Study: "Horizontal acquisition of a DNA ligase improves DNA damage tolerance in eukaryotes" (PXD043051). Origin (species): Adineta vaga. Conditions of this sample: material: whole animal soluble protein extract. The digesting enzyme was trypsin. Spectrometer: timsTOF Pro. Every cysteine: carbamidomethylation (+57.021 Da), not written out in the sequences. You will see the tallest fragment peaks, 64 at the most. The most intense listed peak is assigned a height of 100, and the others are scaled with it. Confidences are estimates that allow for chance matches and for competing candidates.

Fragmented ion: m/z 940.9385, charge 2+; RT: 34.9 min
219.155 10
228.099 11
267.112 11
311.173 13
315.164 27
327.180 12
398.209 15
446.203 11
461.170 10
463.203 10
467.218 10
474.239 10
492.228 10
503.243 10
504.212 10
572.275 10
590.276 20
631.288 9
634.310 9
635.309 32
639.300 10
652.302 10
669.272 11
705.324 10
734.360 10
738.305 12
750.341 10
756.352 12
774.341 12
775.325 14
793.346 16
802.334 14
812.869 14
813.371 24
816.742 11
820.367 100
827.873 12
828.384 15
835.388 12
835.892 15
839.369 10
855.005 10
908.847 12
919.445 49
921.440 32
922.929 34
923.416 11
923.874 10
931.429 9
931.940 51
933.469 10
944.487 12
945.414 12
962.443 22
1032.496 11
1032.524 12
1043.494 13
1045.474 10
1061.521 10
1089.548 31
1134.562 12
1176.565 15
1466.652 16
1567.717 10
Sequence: LNSTSSDSGIVADSDVDAK
Conf.: 0.99
Close rivals: none in contention
Matched intensity: 42%
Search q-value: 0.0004
Order not fixed by the main ion series: L1-S3, T4-S5, A12-D13, S14-K19
Peak identities: {"b3": 315.164, "b4-18": 398.209, "b5": 503.243, "b6-18": 572.275, "b6": 590.276, "y6": 634.310, "b8-18": 774.341, "b8-17": 775.325, "y8": 820.367, "y9": 919.445, "precursor-18^2": 931.940, "b10-17": 945.414, "b10": 962.443, "y10": 1032.524, "b11-18": 1043.494, "b11": 1061.521, "y11": 1089.548, "y12": 1176.565}